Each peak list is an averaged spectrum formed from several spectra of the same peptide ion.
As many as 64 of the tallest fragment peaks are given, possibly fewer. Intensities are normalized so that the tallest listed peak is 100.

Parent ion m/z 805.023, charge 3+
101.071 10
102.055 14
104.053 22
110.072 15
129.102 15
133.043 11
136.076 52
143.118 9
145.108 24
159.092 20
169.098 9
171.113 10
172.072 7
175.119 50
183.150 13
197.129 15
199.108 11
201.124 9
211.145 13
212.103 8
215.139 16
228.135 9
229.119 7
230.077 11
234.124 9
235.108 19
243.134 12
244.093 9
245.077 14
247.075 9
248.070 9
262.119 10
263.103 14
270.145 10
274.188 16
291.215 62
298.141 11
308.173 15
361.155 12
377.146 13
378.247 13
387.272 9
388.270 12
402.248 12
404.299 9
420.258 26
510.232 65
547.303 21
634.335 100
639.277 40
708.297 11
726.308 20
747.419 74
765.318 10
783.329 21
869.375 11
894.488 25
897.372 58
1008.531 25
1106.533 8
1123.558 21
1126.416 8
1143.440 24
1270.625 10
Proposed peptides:
1. [iTRAQ4plex]-YSDESGNMDFDNFISC[Carbamidomethyl]LVR, 0.99
Elemental formula: C100[13C]3H153N26[15N]O36S2
Calculated monoisotopic mass: 2412.0484 Da
Share of listed intensity explained: 72%
Cleavages seen: 16 of 18
Residues whose order the peaks leave open: S2-D3, M8-D9
Assigned peaks:
101.071 10 ?
102.055 14 imm(E)
104.053 22 imm(M)
110.072 15 ?
129.102 15 ?
133.043 11 imm(C(cam))
136.076 52 imm(Y)
143.118 9 ?
145.108 24 intact tag
159.092 20 ?
169.098 9 ?
171.113 10 ?
172.072 7 int. GN
175.119 50 y1
183.150 13 ?
197.129 15 ?
199.108 11 ?
201.124 9 int. IS
211.145 13 ?
212.103 8 ?
215.139 16 ?
228.135 9 ?
229.119 7 ?
230.077 11 int. DN
234.124 9 int. NF-28
235.108 19 int. DF-28
243.134 12 ?
244.093 9 ?
245.077 14 int. DE
247.075 9 int. MD
248.070 9 int. SC[Carbamidomethyl]
262.119 10 int. NF
263.103 14 int. DF
270.145 10 ?
274.188 16 y2
291.215 62 ?
298.141 11 ?
308.173 15 b1
361.155 12 int. ISC[Carbamidomethyl]
377.146 13 int. FDN
378.247 13 ?
387.272 9 y3
388.270 12 ?
402.248 12 ?
404.299 9 ?
420.258 26 ?
510.232 65 b3
547.303 21 y4
634.335 100 y5
639.277 40 b4
708.297 11 b5-18
726.308 20 b5
747.419 74 y6
765.318 10 b6-18
783.329 21 b6
869.375 11 a7
894.488 25 y7
897.372 58 b7
1008.531 25 y8
1106.533 8 y9-17
1123.558 21 y9
1126.416 8 b9-17
1143.440 24 b9
1270.625 10 y10

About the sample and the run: Organism(s): Plasmodium falciparum. Ion dissociation was performed by HCD.